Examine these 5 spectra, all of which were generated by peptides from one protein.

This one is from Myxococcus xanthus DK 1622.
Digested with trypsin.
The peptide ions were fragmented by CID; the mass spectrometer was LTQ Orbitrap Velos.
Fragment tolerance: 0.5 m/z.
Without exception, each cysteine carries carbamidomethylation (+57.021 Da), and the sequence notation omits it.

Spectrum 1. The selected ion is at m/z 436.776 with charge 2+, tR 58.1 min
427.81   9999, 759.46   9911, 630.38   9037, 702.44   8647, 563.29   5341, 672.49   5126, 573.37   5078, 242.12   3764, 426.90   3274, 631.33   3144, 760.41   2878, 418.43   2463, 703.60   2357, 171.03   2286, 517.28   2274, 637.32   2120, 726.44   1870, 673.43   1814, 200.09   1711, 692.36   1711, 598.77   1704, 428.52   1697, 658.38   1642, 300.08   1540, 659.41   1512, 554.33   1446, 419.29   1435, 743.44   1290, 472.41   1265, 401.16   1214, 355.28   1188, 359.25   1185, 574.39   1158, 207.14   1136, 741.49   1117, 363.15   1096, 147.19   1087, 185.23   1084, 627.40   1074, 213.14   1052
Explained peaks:
y1	147.19
y3	359.25
y4	472.41
y5	573.37
y6	702.44
y7	759.46
b2	171.03
b3	300.08
b4	401.16
b6	627.40
b7	726.44
parent-H2O^2	427.81
y5+i	574.39
y6+i	703.60
y7+i	760.41
Proposed sequence: LGETLLVK
Est. probability: 0.99

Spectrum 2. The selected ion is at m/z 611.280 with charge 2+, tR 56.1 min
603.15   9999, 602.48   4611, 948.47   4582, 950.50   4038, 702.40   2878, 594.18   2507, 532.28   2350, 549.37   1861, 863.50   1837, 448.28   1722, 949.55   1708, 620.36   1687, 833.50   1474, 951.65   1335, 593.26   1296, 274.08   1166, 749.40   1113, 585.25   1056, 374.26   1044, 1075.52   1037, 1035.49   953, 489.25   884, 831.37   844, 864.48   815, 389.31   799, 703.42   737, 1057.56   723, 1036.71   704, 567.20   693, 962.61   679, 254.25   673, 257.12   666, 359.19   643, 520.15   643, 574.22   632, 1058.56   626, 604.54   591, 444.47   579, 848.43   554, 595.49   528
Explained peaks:
y3	374.26
y4	489.25
y6	702.40
y7	833.50
y8	948.47
y9	1035.49
b2	274.08
b3	389.31
b4	520.15
b7	848.43
b9	1075.52
y5-H2O	585.25
b7-NH3	831.37
b9-H2O	1057.56
parent-H2O^2	602.48
y6+i	703.42
y8+i	949.55
Proposed sequence: WSDMVNDVQK
Est. probability: 0.99

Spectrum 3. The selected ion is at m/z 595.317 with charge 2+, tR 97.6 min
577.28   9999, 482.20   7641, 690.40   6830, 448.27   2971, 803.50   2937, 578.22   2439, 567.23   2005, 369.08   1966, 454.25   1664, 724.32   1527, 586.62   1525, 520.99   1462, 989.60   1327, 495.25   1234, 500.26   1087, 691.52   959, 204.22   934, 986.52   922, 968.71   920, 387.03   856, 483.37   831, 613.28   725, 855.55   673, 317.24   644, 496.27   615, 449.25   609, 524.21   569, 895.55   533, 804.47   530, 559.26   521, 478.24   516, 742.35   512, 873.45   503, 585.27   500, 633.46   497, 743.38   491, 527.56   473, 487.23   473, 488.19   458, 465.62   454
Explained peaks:
y2	204.22
y3	317.24
y4	448.27
y5	577.28
y6	690.40
y7	803.50
y8	989.60
y8^2	495.25
b3	387.03
b4	500.26
b5	613.28
b6	742.35
b7	873.45
b8	986.52
y5-H2O	559.26
b3-H2O	369.08
b4-H2O	482.20
b6-H2O	724.32
b7-H2O	855.55
a5	585.27
parent-H2O^2	586.62
y4+i	449.25
b4-H2O+i	483.37
y5+i	578.22
y6+i	691.52
y7+i	804.47
Proposed sequence: EAWLLEMIGK
Est. probability: 0.99

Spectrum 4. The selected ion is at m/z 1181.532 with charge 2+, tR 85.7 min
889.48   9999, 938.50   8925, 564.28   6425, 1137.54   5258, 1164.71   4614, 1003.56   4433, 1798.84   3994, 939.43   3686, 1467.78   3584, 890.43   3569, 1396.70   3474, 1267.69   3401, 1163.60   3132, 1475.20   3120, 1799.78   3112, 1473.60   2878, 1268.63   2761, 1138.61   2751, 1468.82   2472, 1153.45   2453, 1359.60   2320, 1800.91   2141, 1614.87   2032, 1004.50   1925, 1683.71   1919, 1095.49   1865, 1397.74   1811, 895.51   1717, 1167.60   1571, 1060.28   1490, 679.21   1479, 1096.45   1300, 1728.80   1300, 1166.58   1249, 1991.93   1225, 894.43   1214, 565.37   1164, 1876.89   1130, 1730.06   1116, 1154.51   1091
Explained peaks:
y5	564.28
y6	679.21
y8	889.48
y9	1003.56
y10	1166.58
y11	1267.69
y12	1396.70
y13	1467.78
y14	1614.87
y15	1728.80
y18^2	1060.28
y20^2	1153.45
b8	895.51
b10	1095.49
b12	1359.60
b13	1473.60
b15	1683.71
b16	1798.84
y16^2 or a9	938.50
y5+i	565.37
y8+i	890.43
y9+i	1004.50
b10+i	1096.45
y11+i	1268.63
y12+i	1397.74
y13+i	1468.82
b16+i	1799.78
Proposed sequence: GADKDFNFAETYNPIDFGGQR
Est. probability: 0.99

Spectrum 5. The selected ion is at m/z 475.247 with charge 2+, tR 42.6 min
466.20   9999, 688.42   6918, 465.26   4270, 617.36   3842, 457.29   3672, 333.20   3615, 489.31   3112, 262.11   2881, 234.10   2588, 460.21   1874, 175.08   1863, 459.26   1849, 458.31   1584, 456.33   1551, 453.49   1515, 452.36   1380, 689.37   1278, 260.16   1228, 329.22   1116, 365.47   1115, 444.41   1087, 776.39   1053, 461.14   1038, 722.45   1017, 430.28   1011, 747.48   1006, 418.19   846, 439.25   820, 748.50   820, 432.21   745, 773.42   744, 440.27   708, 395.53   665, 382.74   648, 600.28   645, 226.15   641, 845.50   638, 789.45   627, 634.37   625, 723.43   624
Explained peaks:
y1	175.08
y4	432.21
y5	489.31
y6	617.36
y7	688.42
y8^2	418.19
a2	234.10
b2 or y2	262.11
y3 or b3	333.20
parent-H2O^2	466.20
y7+i	689.37
Proposed sequence: NFAQGVASR
Est. probability: 0.99

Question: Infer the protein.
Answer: Dipeptidase (MXAN_6589, Q1CY13).

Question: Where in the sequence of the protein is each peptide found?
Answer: EAWLLEMIGK (168-177), GADKDFNFAETYNPIDFGGQR (234-254), NFAQGVASR (400-408), WSDMVNDVQK (431-440), LGETLLVK (493-500).

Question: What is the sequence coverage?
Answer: 58 of 567 residues, which is 10%.